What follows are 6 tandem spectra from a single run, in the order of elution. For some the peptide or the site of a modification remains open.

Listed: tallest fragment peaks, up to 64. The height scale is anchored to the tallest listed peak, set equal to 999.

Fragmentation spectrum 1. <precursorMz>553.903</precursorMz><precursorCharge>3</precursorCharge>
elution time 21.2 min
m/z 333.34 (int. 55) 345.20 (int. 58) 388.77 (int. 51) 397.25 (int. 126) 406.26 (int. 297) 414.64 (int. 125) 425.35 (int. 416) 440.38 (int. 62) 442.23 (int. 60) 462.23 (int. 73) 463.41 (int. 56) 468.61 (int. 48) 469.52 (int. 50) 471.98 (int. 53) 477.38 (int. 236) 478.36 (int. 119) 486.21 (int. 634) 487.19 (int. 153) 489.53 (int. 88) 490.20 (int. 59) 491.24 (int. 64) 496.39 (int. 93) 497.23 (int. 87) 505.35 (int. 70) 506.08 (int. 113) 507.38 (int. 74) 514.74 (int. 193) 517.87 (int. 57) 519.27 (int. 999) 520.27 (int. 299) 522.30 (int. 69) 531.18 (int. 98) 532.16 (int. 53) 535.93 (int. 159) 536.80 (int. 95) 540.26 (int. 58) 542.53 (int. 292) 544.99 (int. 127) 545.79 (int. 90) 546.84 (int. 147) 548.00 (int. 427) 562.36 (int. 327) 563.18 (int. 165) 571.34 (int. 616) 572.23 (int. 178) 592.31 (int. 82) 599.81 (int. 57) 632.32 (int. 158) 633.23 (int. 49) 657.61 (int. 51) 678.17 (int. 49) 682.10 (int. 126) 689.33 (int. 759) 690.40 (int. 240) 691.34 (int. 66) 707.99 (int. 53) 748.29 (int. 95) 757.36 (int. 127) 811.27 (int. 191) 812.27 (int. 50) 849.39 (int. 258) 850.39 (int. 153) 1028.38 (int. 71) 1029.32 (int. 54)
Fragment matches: 462.23 -> y4 | 519.27 -> y5 +G | 632.32 -> y6 +I | 689.33 -> y7 +G | 345.20 -> y7(2+) | 849.39 -> y8 +C(cam) | 425.35 -> y8(2+) | 546.84 -> y10(2+) +NE | 682.10 -> b6 | 811.27 -> b7 +E | 406.26 -> b7(2+) | 486.21 -> b8(2+) +C(cam) | 1028.38 -> b9 +G | 514.74 -> b9(2+) | 571.34 -> b10(2+) +I | 599.81 -> b11(2+) +G | 707.99 -> b13(2+) +DT | 757.36 -> b14(2+) +V | 397.25 -> b7-H2O(2+) | 562.36 -> b10-H2O(2+) | 748.29 -> b14-H2O(2+) | 548.00 -> prec-H2O(3+) | 520.27 -> y5+i | 633.23 -> y6+i | 690.40 -> y7+i | 812.27 -> b7+i | 850.39 -> y8+i | 1029.32 -> b9+i
Assignment: AHDEN(deam)NEC(cam)GIGDTVK
Confidence: leaning
Other contenders: AHDENN(deam)EC(cam)GIGDTVK [doubtful]

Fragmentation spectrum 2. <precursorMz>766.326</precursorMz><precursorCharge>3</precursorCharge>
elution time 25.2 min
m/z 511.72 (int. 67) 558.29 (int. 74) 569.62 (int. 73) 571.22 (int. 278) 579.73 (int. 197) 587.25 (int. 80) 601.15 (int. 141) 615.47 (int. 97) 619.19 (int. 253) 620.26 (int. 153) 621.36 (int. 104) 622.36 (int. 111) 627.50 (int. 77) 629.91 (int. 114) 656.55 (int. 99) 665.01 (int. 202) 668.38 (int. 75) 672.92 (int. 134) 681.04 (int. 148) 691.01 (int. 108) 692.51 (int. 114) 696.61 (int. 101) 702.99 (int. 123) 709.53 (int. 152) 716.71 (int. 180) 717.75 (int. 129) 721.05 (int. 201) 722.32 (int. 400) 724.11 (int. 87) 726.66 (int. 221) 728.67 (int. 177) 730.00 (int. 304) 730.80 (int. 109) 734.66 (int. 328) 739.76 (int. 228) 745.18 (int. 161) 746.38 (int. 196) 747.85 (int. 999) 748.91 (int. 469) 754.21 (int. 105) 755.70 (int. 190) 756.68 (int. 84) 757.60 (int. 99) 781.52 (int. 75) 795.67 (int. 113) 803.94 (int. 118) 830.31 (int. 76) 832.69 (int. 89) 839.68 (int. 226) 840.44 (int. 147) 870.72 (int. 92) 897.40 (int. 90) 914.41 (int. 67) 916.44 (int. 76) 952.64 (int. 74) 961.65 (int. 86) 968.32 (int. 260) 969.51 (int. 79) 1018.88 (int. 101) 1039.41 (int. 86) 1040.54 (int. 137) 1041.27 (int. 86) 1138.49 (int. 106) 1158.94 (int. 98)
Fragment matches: 1040.54 -> y9 | 587.25 -> b5 | 579.73 -> b10(2+) | 665.01 -> b12(2+) +VA | 722.32 -> b13(2+) +D | 803.94 -> b14(2+) +Y | 839.68 -> b15(2+) +A | 830.31 -> b15-H2O(2+)
Assignment: EREGDNDENVVADYADQN(deam)SR
Confidence: doubtful
Other contenders: EREGDNDEN(deam)VVADYADQNSR [doubtful]; EREGDNDENVVADYADQ(deam)NSR [doubtful]; EREGDN(deam)DENVVADYADQNSR [doubtful]

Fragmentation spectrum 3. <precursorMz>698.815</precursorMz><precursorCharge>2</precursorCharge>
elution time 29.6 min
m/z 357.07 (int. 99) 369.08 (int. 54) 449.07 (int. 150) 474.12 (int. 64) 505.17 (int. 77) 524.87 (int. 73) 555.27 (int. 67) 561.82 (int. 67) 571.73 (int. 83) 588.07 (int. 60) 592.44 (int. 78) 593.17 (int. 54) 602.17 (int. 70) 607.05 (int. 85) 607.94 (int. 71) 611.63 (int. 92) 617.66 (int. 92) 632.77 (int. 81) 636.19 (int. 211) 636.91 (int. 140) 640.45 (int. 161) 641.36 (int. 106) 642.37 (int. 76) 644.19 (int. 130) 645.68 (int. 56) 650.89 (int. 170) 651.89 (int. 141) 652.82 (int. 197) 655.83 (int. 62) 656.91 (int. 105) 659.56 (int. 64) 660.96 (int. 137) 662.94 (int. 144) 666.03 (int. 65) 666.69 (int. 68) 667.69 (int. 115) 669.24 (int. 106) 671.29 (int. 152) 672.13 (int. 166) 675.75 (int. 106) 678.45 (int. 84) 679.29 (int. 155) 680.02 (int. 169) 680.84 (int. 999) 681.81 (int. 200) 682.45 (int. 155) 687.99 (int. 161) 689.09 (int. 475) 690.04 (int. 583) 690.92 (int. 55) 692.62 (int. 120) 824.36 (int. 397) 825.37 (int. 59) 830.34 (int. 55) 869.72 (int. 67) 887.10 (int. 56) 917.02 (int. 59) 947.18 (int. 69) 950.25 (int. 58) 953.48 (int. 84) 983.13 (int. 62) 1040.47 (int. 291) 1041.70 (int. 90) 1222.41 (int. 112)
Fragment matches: 824.36 -> y6 | 953.48 -> y7 +E | 1040.47 -> y8 +S | 357.07 -> b3 +N(deam)QI | 1222.41 -> b10 | 644.19 -> y5-NH3 | 555.27 -> b5-H2O | 690.04 -> prec-H2O(2+) | 825.37 -> y6+i
Assignment: N(deam)QISEYEEDLR
Confidence: leaning
Other contenders: NQ(deam)ISEYEEDLR [doubtful]

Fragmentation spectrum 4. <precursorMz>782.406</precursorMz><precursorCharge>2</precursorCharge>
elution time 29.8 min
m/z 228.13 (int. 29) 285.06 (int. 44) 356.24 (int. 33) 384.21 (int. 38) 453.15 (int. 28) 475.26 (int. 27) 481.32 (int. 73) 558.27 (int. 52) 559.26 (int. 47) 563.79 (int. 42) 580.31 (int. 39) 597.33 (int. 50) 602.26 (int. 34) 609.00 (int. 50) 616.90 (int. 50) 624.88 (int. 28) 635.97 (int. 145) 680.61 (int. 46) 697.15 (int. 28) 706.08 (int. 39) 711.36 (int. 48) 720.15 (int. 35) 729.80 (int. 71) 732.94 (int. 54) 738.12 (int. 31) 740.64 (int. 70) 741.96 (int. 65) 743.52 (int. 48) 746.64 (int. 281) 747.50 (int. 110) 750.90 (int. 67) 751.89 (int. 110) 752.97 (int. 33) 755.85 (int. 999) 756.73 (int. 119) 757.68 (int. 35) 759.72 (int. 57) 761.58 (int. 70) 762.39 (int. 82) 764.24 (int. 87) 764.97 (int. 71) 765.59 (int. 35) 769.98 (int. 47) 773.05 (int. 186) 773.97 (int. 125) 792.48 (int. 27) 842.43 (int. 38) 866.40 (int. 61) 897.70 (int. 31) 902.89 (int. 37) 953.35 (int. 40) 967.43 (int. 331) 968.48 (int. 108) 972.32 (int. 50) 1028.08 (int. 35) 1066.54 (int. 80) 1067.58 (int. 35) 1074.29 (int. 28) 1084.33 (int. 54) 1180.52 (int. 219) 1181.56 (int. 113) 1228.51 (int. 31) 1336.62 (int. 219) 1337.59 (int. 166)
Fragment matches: 475.26 -> y5 | 866.40 -> y8 +DFQ(deam) | 967.43 -> y9 +T | 1066.54 -> y10 +V | 1180.52 -> y11 +N | 1336.62 -> y13 +GV | 732.94 -> y14(2+) +Q | 285.06 -> b3 +VQG | 384.21 -> b4 +V | 597.33 -> b6 +NV | 481.32 -> b5-NH3 | 580.31 -> b6-NH3 | 356.24 -> a4 | 968.48 -> y9+i | 1067.58 -> y10+i | 1181.56 -> y11+i | 1337.59 -> y13+i
Assignment: VQGVNVTDFQ(deam)SAAVK
Confidence: fairly confident
Modifications: deamidation on Q10
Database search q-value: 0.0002
Order taken from the database: D8-Q10, S11-K15

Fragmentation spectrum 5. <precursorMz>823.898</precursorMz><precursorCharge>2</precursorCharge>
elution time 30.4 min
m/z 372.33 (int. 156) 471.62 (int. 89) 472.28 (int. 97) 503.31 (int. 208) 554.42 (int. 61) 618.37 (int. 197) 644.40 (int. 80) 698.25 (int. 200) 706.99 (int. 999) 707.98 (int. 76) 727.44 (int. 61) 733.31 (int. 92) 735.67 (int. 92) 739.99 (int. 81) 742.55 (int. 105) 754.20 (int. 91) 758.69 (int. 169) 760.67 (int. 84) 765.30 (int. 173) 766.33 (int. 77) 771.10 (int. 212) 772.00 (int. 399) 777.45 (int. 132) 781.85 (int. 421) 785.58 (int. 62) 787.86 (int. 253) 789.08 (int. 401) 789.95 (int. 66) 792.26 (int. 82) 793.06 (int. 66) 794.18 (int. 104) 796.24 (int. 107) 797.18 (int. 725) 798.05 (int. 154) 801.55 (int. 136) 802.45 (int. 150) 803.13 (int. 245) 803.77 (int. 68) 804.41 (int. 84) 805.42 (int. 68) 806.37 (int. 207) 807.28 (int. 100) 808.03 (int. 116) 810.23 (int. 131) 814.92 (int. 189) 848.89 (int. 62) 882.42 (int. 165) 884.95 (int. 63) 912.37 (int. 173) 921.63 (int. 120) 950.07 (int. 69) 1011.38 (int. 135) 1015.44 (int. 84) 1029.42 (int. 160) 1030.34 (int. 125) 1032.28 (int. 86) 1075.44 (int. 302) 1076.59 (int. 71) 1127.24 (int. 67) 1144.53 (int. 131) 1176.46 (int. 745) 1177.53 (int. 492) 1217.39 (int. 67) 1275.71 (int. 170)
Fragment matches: 503.31 -> y5 | 618.37 -> y6 +N(deam) | 765.30 -> y7 +F | 912.37 -> y8 +F | 1075.44 -> y9 +Y | 1176.46 -> y10 +T | 1275.71 -> y11 +V | 706.99 -> y12(2+) +H | 882.42 -> b7 | 1029.42 -> b8 +F | 1144.53 -> b9 +N(deam) | 554.42 -> b5-H2O | 1011.38 -> b8-H2O | 372.33 -> b3 or y3-NH3 | 814.92 -> prec-H2O(2+) | 766.33 -> y7+i | 1030.34 -> b8+i | 1076.59 -> y9+i | 1177.53 -> y10+i
Assignment: YAHVTYFFN(deam)GGLEK
Confidence: confident
Modifications: deamidation on N9
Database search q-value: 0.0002
Order taken from the database: Y1-A2, G10-K14

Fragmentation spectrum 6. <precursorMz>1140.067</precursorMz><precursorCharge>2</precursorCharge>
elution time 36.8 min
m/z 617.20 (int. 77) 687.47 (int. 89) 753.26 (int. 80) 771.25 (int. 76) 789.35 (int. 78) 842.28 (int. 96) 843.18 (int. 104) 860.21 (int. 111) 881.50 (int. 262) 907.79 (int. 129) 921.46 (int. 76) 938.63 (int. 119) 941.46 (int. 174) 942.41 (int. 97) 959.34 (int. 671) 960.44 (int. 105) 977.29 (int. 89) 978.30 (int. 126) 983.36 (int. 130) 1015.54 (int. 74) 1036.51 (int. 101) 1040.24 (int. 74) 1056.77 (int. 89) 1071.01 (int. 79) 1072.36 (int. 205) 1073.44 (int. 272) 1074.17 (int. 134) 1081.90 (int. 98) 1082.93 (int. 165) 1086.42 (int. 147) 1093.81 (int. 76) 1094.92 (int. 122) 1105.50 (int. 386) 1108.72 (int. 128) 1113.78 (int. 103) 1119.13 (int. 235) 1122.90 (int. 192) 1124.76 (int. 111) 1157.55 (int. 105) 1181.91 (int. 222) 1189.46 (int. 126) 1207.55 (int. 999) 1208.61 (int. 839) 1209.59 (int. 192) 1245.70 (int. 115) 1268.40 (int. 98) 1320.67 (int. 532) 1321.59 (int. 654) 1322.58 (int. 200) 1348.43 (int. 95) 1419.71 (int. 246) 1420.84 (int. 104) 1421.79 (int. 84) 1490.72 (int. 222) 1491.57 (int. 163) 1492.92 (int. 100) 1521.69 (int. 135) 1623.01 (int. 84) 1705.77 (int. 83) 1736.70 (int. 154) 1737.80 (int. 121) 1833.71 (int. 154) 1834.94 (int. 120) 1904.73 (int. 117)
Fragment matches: 687.47 -> y6 | 921.46 -> y8 +YA | 1036.51 -> y9 +N(deam) | 1207.55 -> y11 +NG | 1320.67 -> y12 +I | 1419.71 -> y13 +V | 1490.72 -> y14 +A | 1736.70 -> y16 +DM | 1040.24 -> y19(2+) +QDV | 789.35 -> b7 | 860.21 -> b8 +A | 959.34 -> b9 +V | 1072.36 -> b10 +I | 1521.69 -> b14 | 1705.77 -> b16 +AL | 1833.71 -> b17 +Q | 1904.73 -> b18 +A | 1189.46 -> y11-H2O | 771.25 -> b7-H2O | 842.28 -> b8-H2O | 843.18 -> b8-NH3 | 941.46 -> b9-H2O | 960.44 -> b9+i | 1208.61 -> y11+i | 1420.84 -> y13+i | 1491.57 -> y14+i | 1737.80 -> y16+i
Assignment: SLQDVDMAVINGN(deam)YALQADLK
Confidence: leaning
Other contenders: SLQDVDMAVIN(deam)GNYALQADLK [doubtful]

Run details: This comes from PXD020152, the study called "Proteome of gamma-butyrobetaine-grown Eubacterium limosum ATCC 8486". Sample organism: Eubacterium limosum. Sample details: strain: ATCC 8486; genome: CP019962.1; material: cells; treatment: gamma-butyrobetaine as growth substrate; dose: 50 mM; medium: defined anaerobic low salt medium. Proteins were cut into peptides with trypsin. MS instrument: Orbitrap Fusion. The fragment scans are low resolution (about ±0.5 m/z).